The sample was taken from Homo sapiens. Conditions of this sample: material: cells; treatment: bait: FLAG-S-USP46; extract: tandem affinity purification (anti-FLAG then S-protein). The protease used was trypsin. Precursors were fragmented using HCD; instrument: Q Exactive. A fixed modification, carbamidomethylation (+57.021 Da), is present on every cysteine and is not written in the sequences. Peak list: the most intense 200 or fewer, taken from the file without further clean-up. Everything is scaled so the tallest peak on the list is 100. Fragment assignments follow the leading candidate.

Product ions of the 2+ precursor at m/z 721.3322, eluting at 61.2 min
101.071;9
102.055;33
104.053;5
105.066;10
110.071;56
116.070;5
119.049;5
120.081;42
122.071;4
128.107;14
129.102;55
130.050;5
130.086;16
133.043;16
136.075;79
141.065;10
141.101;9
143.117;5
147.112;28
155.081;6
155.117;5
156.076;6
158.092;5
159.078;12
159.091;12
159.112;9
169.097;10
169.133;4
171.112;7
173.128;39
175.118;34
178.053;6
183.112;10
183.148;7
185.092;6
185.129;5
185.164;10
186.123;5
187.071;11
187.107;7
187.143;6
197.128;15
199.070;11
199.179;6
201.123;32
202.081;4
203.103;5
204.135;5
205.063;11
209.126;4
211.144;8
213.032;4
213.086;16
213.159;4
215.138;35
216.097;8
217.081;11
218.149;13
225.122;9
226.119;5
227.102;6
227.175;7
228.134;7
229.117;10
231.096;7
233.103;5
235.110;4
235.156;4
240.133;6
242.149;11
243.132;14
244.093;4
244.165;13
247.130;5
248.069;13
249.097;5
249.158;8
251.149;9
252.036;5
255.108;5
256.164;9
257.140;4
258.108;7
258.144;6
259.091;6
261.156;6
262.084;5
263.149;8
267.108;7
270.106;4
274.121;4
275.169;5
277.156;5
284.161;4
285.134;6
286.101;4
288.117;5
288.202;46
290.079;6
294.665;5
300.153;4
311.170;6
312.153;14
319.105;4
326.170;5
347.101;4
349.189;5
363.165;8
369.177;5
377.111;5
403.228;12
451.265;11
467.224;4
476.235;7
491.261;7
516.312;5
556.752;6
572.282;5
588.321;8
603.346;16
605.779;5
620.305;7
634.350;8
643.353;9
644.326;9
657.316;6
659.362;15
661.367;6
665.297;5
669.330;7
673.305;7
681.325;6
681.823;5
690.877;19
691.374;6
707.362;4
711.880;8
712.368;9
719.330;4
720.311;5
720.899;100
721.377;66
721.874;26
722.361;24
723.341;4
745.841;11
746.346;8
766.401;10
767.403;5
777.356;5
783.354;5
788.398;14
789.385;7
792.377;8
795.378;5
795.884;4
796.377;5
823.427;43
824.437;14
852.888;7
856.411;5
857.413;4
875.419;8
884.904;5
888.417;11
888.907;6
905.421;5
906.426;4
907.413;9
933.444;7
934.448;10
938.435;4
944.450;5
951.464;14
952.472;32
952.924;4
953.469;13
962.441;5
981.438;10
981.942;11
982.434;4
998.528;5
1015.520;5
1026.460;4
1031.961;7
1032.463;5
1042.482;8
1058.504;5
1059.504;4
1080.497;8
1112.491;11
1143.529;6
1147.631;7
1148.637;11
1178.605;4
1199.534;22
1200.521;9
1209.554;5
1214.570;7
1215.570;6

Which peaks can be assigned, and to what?
ion	m/z
y1 +R	175.12
y2 +L	288.20
y3 +D	403.23
y4 +I	516.31
y5 +S	603.35
y6 +Y	766.40
y7 +G	823.43
y8 +E	952.47
y9 +C	1112.49
y9++	556.75
y10 +S	1199.53
b2 +EL	243.13
y1-NH3	158.09
y8-H2O	934.45
b2-H2O	225.12
b3-H2O	312.15
a1	102.06
a2	215.14
internal CEG	347.10
internal SCE	377.11
imm. C(cam)	133.04
imm. Y	136.08
y6 isotope	767.40
y7 isotope	824.44
y8 isotope	953.47

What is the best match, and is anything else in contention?
ELSCEGYSIDLR (99%)
Probably co-isolated: VTGEADVEFATHEDAVAAMAK (3+), giving y1 147.11, b2 201.12, y2 218.15, b3 258.14, y3 349.19, y5 491.26, y7 661.37, y12 1214.57